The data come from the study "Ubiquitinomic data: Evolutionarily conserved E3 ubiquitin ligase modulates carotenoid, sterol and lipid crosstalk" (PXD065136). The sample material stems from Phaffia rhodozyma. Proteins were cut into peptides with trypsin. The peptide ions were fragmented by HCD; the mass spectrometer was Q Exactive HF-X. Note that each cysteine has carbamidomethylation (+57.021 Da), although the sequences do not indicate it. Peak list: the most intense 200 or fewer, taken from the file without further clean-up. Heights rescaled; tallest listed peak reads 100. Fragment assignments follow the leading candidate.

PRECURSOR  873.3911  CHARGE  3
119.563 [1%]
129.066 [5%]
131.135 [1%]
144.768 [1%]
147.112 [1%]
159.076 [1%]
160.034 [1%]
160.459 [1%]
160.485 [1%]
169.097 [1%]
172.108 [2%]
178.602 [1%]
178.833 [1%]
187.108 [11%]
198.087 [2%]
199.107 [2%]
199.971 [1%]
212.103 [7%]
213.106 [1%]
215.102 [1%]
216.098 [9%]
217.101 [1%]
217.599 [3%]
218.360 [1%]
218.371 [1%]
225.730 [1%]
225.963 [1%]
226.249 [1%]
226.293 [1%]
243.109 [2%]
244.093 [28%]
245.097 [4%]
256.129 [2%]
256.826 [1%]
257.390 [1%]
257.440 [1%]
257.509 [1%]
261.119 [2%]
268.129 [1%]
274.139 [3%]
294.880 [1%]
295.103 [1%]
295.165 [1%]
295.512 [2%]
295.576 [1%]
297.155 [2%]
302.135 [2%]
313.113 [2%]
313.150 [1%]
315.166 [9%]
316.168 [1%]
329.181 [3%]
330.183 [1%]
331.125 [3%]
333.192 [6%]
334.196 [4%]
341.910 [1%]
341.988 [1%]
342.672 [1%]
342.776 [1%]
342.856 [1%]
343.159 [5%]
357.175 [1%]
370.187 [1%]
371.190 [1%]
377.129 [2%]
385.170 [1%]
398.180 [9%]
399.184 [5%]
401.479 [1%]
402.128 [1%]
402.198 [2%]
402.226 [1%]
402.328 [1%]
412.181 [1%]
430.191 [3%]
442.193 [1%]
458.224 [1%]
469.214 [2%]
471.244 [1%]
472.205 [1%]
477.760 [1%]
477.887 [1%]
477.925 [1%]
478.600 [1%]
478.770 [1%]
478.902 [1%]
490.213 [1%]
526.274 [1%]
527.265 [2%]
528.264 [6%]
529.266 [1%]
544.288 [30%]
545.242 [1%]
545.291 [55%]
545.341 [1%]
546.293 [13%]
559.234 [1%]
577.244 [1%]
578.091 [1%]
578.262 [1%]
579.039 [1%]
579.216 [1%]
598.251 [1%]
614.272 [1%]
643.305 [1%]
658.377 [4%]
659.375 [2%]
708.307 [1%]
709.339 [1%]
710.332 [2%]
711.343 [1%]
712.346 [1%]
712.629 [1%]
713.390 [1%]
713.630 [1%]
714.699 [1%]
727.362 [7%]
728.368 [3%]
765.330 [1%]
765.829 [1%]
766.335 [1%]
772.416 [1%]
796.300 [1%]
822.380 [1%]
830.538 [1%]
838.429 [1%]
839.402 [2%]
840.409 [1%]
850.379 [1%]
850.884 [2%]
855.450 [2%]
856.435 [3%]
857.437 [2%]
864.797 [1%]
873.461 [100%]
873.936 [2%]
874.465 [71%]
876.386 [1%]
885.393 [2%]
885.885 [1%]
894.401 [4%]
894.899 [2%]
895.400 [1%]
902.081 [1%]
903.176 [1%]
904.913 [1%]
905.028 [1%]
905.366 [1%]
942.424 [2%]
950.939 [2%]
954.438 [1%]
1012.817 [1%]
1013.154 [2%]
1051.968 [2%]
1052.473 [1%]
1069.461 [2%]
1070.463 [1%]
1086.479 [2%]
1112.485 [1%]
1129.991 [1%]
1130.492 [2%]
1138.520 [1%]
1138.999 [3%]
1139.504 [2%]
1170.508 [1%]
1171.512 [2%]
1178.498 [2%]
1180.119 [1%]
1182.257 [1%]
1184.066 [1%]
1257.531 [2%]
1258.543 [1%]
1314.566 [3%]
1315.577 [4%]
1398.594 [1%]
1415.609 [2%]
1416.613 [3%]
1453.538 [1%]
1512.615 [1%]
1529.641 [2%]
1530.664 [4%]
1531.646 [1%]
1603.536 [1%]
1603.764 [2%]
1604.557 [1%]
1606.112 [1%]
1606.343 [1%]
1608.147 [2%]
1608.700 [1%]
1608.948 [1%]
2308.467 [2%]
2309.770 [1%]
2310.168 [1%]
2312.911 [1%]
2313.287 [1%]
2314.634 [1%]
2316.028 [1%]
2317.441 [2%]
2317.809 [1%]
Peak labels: y2 (261.119), y3 (398.180), y4 (469.214), y6 (839.402), y7 (954.438), y8 (1069.461), y9 (1170.508), y10 (1257.531), y11 (1314.566), y12 (1415.609), y12^2 (708.307), y13 (1529.641), y13^2 (765.330), y15^2 (850.379), y21^2 (1138.520), b2 (129.066), b3 (244.093), b4 (343.159), b5 (430.191), y2-H2O (243.109), y6-NH3 (822.380), y9-NH3^2 (577.244), y12-NH3 (1398.594), y13-NH3 (1512.615), y16-NH3^2 (885.393), y20-NH3^2 (1086.479), y21-NH3^2 (1129.991), b5-H2O (412.181), a3 (216.098), a4 (315.166), a5 (402.198), internal-VSS-H2O (256.129), internal-VSS (274.139), internal-DVS (302.135), internal-LNT (329.181), internal-SSSD (377.129), a3 iso1 (217.101), b3 iso1 (245.097), a4 iso1 (316.168), internal-LNT iso1 (330.183), y13^2 iso1 (765.829), y13^2 iso2 (766.335), y6 iso1 (840.409), y15^2 iso1 (850.884), y8 iso1 (1070.463), y21-NH3^2 iso1 (1130.492), y10 iso1 (1258.543), y11 iso1 (1315.577)
Likeliest peptide: GADVSSSDLSGLNTGSTDDQK[+114.0429]AHQN
Estimated probability: 0.99
Formula: C102H164N34O47; Calculated monoisotopic mass: 2617.1488 Da; Error: +1.0 ppm; Matched intensity: 21%; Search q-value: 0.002; Source protein: Two-component sensor molecule (A0A0F7SLG5); Location: 118-142; Protein's organism: Phaffia rhodozyma; Peptide ends: one end was not made by the enzyme; Residues whose order the peaks leave open: G1-A2, S6-S10, G11-L12, Q20-K21, Q24-N25